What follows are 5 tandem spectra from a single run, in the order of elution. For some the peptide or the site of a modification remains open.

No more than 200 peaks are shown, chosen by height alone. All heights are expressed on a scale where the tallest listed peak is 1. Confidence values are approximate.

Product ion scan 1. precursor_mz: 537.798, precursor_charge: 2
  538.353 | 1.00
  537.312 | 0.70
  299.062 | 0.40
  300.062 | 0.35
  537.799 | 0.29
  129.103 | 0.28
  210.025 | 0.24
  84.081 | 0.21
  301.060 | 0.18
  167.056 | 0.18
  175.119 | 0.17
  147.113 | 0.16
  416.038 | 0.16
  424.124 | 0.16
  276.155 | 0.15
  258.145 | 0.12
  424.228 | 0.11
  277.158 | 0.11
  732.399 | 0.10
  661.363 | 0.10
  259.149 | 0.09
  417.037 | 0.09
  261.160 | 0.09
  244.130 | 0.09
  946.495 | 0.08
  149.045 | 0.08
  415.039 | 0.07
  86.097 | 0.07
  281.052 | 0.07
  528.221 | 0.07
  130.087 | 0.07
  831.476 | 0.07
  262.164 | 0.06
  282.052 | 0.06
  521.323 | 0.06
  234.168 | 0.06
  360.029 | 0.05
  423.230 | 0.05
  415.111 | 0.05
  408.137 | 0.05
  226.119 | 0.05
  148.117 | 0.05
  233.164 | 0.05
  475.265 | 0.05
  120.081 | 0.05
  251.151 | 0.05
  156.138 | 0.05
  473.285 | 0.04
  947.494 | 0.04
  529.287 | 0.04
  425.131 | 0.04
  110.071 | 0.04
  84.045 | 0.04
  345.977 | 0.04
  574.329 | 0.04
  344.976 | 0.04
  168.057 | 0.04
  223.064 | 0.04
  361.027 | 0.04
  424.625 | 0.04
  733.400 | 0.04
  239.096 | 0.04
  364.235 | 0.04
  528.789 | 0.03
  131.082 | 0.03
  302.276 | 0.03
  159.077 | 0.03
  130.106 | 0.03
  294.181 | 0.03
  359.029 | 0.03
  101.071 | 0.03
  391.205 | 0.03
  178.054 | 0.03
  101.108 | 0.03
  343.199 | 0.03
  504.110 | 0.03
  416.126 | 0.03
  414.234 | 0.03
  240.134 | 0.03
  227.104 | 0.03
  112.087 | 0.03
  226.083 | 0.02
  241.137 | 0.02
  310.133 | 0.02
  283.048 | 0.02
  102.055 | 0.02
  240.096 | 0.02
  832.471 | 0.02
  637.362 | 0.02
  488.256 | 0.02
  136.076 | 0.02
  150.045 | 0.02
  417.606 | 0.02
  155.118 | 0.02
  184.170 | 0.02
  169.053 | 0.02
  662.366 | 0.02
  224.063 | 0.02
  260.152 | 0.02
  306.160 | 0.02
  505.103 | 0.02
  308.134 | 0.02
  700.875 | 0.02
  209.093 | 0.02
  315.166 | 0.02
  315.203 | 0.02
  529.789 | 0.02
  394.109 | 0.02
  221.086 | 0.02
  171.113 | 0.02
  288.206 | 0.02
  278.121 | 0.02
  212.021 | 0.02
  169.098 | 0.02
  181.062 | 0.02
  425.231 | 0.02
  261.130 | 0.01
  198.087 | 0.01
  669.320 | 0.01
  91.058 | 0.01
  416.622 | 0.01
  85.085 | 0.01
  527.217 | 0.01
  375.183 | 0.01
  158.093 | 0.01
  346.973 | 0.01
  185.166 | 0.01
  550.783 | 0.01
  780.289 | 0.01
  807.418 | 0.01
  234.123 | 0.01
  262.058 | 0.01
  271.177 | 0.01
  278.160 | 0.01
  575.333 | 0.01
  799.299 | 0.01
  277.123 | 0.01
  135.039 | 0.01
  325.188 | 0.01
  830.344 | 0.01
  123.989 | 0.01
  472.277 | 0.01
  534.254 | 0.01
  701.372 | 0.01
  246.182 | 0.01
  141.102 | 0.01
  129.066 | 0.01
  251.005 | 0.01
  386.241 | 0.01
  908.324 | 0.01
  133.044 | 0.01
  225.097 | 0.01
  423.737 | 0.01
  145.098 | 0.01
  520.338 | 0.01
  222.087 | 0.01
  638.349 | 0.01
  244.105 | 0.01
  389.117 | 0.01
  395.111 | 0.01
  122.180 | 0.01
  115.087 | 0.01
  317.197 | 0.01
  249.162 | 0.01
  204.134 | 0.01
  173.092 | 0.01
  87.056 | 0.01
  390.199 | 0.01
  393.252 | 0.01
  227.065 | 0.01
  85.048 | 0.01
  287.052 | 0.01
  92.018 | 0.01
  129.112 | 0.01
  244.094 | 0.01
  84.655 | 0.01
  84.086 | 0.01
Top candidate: KDVASVSAAAR - 0.95
Chemical formula: C44H79N15O16
Share of listed intensity explained: 18%
Cleavages seen: 8 of 10
Peak identities:
precursor++ 537.80
imm(K-NH3) 84.08
y1 175.12
y8 732.40
y7 661.36
b2 244.13
y10 946.50
y9 831.48
b2-H2O 226.12
y5 475.27
y10 13C 947.49
precursor-NH3++ 529.29
y6 574.33
y8 13C 733.40
precursor-H2O++ 528.79
a1 101.11
b3 343.20
b4 414.23
b2-NH3 227.10
imm(R-NH3) 112.09
y7 13C 662.37
a3 315.20
precursor-NH3++ 13C 529.79
y1-NH3 158.09
y6 13C 575.33
b3-H2O 325.19
a4 386.24
y3 317.20
imm(R) 129.11

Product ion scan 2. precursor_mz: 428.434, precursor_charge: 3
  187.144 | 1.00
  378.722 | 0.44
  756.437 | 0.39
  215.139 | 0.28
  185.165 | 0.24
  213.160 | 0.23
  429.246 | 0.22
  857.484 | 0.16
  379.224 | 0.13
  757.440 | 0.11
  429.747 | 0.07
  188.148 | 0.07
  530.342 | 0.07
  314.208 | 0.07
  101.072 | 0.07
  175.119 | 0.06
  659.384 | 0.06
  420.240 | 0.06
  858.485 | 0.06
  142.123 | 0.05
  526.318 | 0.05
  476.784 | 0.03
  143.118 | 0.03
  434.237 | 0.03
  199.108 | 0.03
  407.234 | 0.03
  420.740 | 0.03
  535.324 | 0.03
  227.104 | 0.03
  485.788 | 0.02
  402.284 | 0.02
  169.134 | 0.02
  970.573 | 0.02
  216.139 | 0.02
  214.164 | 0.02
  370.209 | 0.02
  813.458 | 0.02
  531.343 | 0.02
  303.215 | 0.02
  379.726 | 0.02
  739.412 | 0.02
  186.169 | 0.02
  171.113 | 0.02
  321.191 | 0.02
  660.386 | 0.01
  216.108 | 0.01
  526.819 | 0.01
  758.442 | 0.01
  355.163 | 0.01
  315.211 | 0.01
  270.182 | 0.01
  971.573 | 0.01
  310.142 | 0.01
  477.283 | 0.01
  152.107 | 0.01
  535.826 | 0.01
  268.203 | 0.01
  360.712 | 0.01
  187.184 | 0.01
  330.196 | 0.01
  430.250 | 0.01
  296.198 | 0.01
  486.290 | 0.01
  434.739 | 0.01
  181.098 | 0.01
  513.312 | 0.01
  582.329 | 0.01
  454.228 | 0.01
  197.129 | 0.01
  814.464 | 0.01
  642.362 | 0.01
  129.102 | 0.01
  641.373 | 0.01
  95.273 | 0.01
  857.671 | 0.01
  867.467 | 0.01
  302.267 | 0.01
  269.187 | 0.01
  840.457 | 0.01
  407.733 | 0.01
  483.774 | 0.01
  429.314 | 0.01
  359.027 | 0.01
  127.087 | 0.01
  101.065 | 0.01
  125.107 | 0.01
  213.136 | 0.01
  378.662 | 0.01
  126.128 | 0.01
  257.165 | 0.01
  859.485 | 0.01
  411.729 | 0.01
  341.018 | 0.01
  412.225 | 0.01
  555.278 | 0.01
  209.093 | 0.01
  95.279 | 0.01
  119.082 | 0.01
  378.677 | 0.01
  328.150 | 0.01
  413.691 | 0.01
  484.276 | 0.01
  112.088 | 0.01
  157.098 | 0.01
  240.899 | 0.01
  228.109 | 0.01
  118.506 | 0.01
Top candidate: unassigned
Part of the spectrum fits: TIVLTPEQVKR (3+, m/z 428.59): y1 175.12, b2 215.14, y2 303.22, b3 314.21, y3 402.28, y4 530.34, y5 659.38, y6 756.44, y7 857.48, y8 970.57

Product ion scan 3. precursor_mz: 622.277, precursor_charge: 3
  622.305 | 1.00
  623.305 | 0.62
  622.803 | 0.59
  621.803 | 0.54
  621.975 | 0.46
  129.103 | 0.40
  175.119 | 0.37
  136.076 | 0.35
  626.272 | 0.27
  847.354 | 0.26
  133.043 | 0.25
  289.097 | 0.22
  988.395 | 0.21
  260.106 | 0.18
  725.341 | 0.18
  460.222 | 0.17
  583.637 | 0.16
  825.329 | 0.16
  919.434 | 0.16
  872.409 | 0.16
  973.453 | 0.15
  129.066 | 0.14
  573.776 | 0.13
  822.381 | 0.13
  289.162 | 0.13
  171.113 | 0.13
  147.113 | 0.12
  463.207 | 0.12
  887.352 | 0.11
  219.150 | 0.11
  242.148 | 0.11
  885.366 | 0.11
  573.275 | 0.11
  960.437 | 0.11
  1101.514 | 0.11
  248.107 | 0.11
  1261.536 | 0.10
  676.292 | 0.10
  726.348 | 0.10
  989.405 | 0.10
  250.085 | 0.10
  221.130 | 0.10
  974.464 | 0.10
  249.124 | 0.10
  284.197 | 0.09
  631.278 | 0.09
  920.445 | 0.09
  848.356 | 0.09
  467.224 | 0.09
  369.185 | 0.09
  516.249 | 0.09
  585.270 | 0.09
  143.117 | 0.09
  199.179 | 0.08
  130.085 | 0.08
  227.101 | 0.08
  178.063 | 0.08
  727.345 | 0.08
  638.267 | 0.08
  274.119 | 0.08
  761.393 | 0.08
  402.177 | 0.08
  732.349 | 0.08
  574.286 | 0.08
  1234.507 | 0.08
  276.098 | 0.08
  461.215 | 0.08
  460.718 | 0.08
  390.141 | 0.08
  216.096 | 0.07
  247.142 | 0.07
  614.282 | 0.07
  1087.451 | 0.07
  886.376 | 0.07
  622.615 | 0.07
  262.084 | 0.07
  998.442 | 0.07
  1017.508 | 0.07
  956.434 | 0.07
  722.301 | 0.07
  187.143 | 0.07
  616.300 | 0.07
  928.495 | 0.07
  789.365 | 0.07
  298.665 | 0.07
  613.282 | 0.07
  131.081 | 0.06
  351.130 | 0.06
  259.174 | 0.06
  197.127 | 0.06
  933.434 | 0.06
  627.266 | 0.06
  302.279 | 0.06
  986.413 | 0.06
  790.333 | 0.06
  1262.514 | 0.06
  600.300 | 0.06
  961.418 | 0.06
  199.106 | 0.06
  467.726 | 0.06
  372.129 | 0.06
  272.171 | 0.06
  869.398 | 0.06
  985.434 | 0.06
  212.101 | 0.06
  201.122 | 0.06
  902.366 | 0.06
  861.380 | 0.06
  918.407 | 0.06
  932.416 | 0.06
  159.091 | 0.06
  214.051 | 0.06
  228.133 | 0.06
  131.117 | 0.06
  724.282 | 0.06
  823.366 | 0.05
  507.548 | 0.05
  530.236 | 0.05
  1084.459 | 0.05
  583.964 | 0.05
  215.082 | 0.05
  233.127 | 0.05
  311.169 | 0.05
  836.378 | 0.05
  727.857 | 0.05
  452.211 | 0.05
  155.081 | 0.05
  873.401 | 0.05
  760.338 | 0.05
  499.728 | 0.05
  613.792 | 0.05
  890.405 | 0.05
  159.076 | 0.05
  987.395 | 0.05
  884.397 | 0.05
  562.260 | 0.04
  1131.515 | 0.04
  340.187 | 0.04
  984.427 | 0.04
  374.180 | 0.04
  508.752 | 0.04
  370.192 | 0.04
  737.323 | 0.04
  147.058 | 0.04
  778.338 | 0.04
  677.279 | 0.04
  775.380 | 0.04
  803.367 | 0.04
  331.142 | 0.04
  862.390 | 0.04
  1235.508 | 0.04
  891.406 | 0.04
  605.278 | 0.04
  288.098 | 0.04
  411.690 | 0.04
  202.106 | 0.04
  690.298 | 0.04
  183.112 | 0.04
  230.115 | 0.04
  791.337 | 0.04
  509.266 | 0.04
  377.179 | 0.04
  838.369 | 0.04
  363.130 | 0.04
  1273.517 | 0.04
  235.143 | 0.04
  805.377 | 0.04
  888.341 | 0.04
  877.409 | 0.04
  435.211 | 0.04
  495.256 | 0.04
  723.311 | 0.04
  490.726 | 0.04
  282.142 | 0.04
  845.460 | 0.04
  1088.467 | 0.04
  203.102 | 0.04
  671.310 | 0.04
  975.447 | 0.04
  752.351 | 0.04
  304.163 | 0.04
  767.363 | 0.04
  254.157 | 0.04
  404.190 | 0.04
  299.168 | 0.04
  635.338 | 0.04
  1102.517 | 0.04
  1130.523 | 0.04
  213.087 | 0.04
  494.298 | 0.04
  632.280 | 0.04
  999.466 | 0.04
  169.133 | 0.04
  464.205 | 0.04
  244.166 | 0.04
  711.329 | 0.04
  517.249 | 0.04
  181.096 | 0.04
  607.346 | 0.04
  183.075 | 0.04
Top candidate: none found

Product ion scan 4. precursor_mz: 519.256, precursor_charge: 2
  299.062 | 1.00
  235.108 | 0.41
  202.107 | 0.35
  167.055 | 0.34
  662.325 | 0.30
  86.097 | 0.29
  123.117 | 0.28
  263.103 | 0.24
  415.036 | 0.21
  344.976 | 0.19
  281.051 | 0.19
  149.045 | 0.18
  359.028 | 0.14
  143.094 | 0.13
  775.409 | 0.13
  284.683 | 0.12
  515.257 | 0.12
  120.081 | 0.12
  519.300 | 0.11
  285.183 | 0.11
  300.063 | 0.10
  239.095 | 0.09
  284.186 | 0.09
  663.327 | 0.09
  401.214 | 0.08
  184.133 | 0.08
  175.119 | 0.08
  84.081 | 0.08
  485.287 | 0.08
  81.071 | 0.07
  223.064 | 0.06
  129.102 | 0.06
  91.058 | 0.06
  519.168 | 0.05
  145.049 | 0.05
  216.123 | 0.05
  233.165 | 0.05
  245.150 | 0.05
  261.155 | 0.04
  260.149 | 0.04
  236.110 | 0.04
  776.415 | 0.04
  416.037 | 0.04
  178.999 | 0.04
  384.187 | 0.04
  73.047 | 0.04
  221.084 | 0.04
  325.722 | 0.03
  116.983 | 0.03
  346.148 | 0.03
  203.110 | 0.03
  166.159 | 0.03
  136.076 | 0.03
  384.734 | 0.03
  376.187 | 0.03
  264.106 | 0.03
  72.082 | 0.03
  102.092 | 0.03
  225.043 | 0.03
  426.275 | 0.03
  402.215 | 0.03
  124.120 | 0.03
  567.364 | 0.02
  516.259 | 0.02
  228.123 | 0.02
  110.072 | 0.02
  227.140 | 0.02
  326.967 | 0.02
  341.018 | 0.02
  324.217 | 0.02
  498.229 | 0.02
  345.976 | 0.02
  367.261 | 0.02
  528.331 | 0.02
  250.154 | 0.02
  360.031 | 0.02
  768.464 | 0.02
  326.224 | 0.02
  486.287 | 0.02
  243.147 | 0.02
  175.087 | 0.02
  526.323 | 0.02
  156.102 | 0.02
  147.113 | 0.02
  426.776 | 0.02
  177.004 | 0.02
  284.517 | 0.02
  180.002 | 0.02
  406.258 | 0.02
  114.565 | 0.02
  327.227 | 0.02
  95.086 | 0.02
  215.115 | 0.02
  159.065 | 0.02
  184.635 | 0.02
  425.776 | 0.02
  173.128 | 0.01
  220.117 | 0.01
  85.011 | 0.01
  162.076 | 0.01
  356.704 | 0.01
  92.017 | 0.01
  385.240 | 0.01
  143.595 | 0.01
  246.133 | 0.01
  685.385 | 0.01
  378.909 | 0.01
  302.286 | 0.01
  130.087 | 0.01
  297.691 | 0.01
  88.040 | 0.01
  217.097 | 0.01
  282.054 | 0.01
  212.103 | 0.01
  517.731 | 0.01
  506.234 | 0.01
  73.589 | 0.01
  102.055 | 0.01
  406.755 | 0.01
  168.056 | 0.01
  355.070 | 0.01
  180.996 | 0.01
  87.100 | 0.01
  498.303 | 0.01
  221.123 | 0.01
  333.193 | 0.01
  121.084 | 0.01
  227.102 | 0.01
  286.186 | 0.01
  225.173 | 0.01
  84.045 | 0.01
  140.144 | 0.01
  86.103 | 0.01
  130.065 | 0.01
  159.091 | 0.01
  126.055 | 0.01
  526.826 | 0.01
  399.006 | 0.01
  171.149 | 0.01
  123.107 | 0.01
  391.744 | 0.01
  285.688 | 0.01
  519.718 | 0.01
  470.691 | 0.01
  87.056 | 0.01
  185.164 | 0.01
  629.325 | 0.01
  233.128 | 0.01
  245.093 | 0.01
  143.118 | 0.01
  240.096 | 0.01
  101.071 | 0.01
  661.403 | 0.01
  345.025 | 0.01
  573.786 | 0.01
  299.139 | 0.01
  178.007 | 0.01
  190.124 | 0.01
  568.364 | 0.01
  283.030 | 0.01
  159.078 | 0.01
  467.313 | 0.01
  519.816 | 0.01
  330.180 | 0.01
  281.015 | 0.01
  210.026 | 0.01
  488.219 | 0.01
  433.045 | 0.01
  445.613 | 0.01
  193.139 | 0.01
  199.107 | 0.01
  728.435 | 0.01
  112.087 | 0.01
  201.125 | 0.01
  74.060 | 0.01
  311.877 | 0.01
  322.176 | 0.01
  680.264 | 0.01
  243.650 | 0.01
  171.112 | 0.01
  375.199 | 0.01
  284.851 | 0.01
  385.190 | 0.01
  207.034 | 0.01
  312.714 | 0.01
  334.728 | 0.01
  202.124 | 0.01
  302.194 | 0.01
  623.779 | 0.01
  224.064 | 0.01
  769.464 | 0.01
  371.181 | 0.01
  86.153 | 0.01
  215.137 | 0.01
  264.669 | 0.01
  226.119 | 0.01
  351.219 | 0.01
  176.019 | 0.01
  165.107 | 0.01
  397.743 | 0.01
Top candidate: DFIFNPER - 0.80; or something else - 0.20
Peak identities:
a2 235.11
y5 662.33
imm(L/I) 86.10
b2 263.10
y6 775.41
y4 515.26
imm(F) 120.08
y5 13C 663.33
y3 401.21
y1 175.12
a2 13C 236.11
y6 13C 776.42
y3-NH3 384.19
b3 376.19
b2 13C 264.11
y3 13C 402.22
y4 13C 516.26
y4-NH3 498.23
a1 88.04
imm(E) 102.06
imm(F) 13C 121.08
imm(E-H2O) 84.05
imm(N) 87.06
b2-H2O 245.09
imm(R-NH3) 112.09
internal IFN 375.20
y3-NH3 13C 385.19

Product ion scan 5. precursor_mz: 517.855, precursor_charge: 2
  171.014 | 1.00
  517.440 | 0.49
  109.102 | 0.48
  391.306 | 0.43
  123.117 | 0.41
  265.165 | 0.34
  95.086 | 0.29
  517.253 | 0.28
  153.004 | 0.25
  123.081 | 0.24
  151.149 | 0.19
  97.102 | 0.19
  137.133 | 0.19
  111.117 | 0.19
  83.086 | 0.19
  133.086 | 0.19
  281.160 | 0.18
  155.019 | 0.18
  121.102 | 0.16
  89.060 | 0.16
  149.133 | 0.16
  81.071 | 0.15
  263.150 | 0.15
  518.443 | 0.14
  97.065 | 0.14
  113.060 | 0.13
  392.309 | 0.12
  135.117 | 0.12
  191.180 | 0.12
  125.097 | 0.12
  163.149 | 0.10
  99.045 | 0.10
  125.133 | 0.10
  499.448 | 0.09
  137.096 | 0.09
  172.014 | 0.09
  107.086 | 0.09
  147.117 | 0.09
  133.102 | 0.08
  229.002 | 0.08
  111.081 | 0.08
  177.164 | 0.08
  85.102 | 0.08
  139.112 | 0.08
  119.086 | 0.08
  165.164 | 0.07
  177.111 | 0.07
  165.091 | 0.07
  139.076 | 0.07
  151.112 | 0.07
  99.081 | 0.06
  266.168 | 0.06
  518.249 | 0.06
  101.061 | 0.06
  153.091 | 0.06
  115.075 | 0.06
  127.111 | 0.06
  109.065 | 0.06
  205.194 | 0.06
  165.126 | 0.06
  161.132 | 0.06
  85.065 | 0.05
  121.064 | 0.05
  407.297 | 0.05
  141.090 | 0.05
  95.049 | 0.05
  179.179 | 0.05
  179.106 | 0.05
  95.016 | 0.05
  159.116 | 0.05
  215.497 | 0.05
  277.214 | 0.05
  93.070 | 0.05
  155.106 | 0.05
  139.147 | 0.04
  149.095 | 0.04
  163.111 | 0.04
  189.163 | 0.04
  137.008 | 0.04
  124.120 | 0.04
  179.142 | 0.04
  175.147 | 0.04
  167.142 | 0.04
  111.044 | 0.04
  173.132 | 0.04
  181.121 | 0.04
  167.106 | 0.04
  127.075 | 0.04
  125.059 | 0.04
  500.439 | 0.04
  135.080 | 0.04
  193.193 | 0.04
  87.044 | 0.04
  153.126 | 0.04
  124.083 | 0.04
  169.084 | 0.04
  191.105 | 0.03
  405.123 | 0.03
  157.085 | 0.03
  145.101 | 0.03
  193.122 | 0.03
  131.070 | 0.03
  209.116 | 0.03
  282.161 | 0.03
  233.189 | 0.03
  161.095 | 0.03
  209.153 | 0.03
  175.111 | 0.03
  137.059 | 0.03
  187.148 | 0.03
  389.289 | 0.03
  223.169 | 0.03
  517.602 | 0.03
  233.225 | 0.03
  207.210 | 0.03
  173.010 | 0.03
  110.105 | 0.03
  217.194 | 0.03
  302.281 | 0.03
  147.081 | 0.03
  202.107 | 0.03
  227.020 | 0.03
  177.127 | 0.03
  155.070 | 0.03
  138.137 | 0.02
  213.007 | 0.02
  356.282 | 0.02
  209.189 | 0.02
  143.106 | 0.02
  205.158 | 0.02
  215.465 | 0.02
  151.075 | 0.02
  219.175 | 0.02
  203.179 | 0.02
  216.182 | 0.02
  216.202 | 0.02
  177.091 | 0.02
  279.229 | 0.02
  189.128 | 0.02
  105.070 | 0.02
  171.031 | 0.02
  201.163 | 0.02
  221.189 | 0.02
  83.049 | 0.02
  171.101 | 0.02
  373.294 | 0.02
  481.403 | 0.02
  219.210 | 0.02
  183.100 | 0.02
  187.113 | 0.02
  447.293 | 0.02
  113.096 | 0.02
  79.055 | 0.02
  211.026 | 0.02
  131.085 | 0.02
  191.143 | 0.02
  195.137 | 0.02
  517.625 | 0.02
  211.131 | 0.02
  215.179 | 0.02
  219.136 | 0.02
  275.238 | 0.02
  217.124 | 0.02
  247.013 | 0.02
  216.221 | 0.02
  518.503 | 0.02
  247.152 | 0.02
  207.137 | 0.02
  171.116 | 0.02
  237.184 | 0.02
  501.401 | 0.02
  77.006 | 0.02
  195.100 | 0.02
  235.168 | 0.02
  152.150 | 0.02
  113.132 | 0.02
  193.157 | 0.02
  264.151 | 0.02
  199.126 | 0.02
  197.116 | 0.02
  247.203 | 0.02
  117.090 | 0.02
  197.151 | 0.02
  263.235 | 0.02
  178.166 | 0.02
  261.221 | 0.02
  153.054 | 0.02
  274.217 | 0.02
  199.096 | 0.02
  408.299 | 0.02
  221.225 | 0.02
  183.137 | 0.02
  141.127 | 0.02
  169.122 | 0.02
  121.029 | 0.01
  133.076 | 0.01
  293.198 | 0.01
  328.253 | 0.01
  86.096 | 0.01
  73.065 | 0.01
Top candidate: no confident match

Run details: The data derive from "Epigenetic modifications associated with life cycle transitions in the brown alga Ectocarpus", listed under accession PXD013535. Organism(s): Ectocarpus siliculosus. Recorded for this sample: strain: Ec32; material: histones from isolated nuclei; extract: acid-extracted histones, SDS-PAGE gel band, protease digest. Protein cleavage by trypsin. Peptides were fragmented with HCD and the spectra were recorded on Q Exactive HF-X.